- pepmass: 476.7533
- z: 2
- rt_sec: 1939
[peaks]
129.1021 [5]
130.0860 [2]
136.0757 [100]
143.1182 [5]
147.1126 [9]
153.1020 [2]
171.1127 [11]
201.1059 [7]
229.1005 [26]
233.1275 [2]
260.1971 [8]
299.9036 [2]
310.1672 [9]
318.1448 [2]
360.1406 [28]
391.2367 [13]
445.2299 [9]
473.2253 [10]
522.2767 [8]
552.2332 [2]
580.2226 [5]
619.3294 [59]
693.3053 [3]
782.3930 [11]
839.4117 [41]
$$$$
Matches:
  IGYPMMIK [almost certain, 99%]
Formula: C44H73N9O10S2
Matched intensity: 94%
Precursor neutral mass: 951.492 Da
Order taken from the database: none
Explained peaks: 136.0757 (Y immonium) | 619.3294 (y5) | 839.4117 (y7) | 360.1406 (PMM internal) | 229.1005 (PM internal) | 391.2367 (y3) | 171.1127 (b2) | 782.3930 (y6) | 473.2253 (PMMI internal) | 310.1672 (y5(2+)) | 147.1126 (y1) | 260.1971 (y2) | 522.2767 (y4) | 201.1059 (PM-28 internal) | 129.1021 (y1-18) | 143.1182 (a2) | 693.3053 (b6) | 130.0860 (y1-17) | 153.1020 (b2-18) | 318.1448 (GYP internal)

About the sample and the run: The analysed material came from Toxoplasma gondii RH. The sample: strain: RH Δku80 TATi; material: tachyzoites; treatment: biotin; dose: 150 µM; time: 24 h; medium: ED1 medium in human foreskin fibroblasts; extract: streptavidin pulldown. Enzyme: trypsin. Acquired on Q Exactive.